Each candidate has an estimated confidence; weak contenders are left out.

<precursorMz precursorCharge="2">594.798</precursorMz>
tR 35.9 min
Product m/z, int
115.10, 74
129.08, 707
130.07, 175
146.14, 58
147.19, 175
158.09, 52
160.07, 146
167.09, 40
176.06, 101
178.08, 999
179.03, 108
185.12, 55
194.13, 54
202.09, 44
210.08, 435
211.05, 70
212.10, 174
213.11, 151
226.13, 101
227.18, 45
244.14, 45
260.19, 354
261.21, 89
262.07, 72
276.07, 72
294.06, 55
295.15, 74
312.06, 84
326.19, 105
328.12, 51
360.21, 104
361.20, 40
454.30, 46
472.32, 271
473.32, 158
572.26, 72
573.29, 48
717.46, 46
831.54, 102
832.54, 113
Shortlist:
1) [Carbamidomethyl]-GDKPFDPDLK (40%)
2) GD[Carbamidomethyl]KPFDPDLK (35%)
Precursor neutral mass: 1187.581 Da
Marked peaks (first sequence): 129.08 y1-H2O; 260.19 y2; 472.32 y4; 147.19 y1; 212.10 b2-H2O; 831.54 y7; 115.10 b1; 454.30 y4-H2O; 202.09 a2

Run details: The enzyme used for digestion was trypsin. Which fragmentation method? HCD. The fragment scans are low resolution (about ±0.5 m/z).